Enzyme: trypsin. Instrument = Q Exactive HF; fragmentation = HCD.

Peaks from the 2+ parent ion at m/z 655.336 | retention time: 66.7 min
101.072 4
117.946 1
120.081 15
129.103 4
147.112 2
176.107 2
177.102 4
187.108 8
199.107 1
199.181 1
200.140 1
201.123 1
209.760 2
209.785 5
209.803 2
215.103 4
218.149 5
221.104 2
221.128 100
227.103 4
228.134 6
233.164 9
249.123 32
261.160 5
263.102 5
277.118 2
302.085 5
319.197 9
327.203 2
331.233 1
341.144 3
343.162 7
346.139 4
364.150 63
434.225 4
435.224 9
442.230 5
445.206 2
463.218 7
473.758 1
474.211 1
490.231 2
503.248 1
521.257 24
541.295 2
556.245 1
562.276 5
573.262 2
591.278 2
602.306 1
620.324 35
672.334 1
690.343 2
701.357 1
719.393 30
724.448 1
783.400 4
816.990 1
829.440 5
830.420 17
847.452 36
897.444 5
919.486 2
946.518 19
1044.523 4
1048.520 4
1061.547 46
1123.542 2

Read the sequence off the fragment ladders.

Precursor m/z 655.336 at 2+ works out to 1308.657 Da neutral mass.

The y series is read from the C-terminus and starts from water plus a proton (19.018):
y1 147.112: +128.094 = K
y2 218.149: +71.037 = A
y3 319.197: +101.048 = T
y4 434.225: +115.028 = D
y5 521.257: +87.032 = S
y6 620.324: +99.067 = V
y7 719.393: +99.069 = V
y8 847.452: +128.059 = Q
y9 946.518: +99.066 = V
y10 1061.547: +115.029 = D
Final y -> MH+: 248.12 = a gap, perhaps F + T

b series, N-terminal end first, starting from the mass of a proton (1.007):
b2 249.123: +248.116 = a gap, perhaps F + T
b3 364.150: +115.027 = D
b4 463.218: +99.068 = V
b5 591.278: +128.060 = Q
b6 690.343: +99.065 = V

So far the sequence reads [248.116 Da]DVQVVSDTAK, with masses in place of the unread parts.

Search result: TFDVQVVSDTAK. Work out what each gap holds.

248.116: TF, 248.116 by calculation
The peptide's calculated mass is 1308.656 Da.

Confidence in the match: 0.99
Labelled peaks: 101.072 is imm Q; 120.081 is imm F; 129.103 is y(1)-H2O; 147.112 is y(1); 187.108 is internal VS; 200.140 is y(2)-H2O; 201.123 is y(2)-NH3; 215.103 is internal DV; 218.149 is y(2); 221.128 is a(2); 228.134 is internal VQ; 249.123 is b(2); 263.102 is internal FD; 319.197 is y(3); 327.203 is internal VQV; 343.162 is internal DVQ; 346.139 is b(3)-H2O; 364.150 is b(3); 434.225 is y(4); 435.224 is a(4); 442.230 is internal DVQV; 445.206 is b(4)-H2O; 463.218 is b(4); 490.231 is internal FDVQ; 503.248 is y(5)-H2O; 521.257 is y(5); 573.262 is b(5)-H2O; 591.278 is b(5); 620.324 is y(6); 672.334 is b(6)-H2O; 690.343 is b(6); 719.393 is y(7); 829.440 is y(8)-H2O; 830.420 is y(8)-NH3; 847.452 is y(8); 946.518 is y(9); 1044.523 is y(10)-NH3; 1061.547 is y(10)